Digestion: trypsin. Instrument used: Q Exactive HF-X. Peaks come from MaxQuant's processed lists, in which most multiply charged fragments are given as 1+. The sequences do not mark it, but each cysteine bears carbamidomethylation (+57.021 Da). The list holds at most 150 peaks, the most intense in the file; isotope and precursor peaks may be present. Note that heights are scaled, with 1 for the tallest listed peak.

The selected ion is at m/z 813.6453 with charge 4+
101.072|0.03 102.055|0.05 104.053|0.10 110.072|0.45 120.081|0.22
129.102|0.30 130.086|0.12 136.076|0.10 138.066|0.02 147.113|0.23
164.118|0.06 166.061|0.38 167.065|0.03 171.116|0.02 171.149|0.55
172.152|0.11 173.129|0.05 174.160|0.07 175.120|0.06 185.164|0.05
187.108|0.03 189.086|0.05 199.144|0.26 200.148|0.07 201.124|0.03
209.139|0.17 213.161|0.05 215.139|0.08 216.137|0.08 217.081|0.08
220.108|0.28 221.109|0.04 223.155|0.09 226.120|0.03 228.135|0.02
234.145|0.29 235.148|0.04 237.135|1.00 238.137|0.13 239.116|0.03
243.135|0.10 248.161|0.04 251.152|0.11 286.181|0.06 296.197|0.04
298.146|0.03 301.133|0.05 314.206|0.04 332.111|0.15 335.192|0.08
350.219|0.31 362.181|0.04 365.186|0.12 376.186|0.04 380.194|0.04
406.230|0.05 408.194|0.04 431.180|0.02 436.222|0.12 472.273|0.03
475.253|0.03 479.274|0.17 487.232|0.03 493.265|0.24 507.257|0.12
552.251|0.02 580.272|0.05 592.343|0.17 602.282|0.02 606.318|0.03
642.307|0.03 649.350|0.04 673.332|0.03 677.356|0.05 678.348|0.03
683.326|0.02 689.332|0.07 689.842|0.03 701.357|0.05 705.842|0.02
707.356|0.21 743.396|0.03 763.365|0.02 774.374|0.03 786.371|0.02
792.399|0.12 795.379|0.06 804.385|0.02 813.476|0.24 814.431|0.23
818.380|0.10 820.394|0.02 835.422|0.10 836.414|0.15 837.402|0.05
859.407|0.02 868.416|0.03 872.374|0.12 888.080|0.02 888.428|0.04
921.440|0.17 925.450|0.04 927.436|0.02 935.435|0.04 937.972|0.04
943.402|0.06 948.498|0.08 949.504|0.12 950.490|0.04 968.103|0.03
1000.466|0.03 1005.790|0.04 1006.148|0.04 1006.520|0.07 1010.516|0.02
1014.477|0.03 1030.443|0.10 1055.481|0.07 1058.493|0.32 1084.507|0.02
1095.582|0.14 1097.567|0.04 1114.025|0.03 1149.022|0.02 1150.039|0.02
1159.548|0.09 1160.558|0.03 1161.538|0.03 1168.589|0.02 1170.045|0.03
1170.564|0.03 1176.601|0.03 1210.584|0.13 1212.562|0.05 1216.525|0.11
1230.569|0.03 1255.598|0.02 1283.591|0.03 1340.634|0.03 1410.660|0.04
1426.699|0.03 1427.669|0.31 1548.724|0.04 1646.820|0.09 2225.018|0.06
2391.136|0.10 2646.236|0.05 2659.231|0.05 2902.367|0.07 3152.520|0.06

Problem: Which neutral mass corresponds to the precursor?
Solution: 3250.552 Da, which is the difference m/z − 1.00728 multiplied by 4.

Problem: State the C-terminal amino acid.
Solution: K, that is, lysine.

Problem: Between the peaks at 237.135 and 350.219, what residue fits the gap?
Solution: They sit 113.084 apart, and that matches leucine or isoleucine (L/I) (residue mass 113.084).

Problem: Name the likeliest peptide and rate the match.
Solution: VHIEIGPDGRVTGEADVEFATHEDAVAAMSK
Match confidence: 0.98

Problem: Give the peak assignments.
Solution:
- 102.055: immonium E
- 104.053: immonium M
- 110.072: immonium H
- 120.081: immonium F
- 129.102: y1-H2O
- 130.086: y1-NH3
- 147.113: y1
- 173.129: VT-CO internal
- 201.124: VT internal
- 209.139: a2
- 215.139: IE-CO internal
- 216.137: y2-H2O
- 223.155: HI-CO internal
- 234.145: y2
- 235.148: y2 isotope
- 237.135: b2
- 238.137: b2 isotope
- 239.116: TH internal
- 243.135: IE internal
- 251.152: HI internal
- 350.219: b3
- 362.181: HIE-H2O internal
- 365.186: y3
- 376.186: VEF internal
- 380.194: HIE internal
- 436.222: y4
- 507.257: y5
- 580.272: y11++
- 592.343: b5
- 606.318: y6
- 677.356: y7
- 689.332: y13++
- 774.374: y8-H2O
- 792.399: y8
- 868.416: y25+++
- 921.440: y9
- 937.972: b18++
- 1058.493: y10
- 1159.548: y11
- 1160.558: y11 isotope
- 1212.562: y12-H2O
- 1230.569: y12
- 1646.820: b16
- 2391.136: y23
- 2646.236: b25
- 2902.367: y28
- 3152.520: y30

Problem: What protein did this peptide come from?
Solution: Heterogeneous nuclear ribonucleoprotein H2 (Hnrnph1, A0ABZ3NNF1), residues 317 to 347.